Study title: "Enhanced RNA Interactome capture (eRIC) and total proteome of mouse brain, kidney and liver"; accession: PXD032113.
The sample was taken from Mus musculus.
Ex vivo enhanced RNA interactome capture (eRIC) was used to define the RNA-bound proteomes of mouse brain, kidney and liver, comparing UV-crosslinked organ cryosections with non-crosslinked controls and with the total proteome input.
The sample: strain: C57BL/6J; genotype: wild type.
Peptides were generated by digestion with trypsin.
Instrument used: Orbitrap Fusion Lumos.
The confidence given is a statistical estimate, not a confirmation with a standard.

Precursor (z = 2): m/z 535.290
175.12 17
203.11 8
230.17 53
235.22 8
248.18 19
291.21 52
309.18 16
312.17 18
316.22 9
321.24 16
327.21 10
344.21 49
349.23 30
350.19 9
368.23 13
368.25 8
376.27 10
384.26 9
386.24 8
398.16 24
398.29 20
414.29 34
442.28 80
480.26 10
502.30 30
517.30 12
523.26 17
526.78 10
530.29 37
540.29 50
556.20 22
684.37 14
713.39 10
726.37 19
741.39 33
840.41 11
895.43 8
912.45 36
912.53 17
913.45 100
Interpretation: (tmt)-NWPGGPGR 99%
Modifications: a TMT 6/10/11-plex tag on the N-terminus
Theoretical neutral mass: 1068.5668 Da
Share of listed intensity explained: 38%
Bond coverage: 5 of 7
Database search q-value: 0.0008
From protein: EMILIN-1 (Emilin1, Q99K41)
Protein positions: 428-435
Measured neutral mass: 1068.565 Da
What each peak is:
175.12 17 y1
203.11 8 none
230.17 53 cleaved tag
235.22 8 none
248.18 19 none
291.21 52 none
309.18 16 none
312.17 18 y3-NH3
316.22 9 a1
321.24 16 none
327.21 10 none
344.21 49 b1
349.23 30 none
350.19 9 none
368.23 13 none
368.25 8 none
376.27 10 none
384.26 9 none
386.24 8 none
398.16 24 none
398.29 20 none
414.29 34 none
442.28 80 none
480.26 10 none
502.30 30 a2
517.30 12 none
523.26 17 y6-NH3
526.78 10 p-NH3++
530.29 37 b2
540.29 50 y6
556.20 22 none
684.37 14 b4
713.39 10 a5
726.37 19 y7
741.39 33 b5
840.41 11 none
895.43 8 none
912.45 36 none
912.53 17 none
913.45 100 none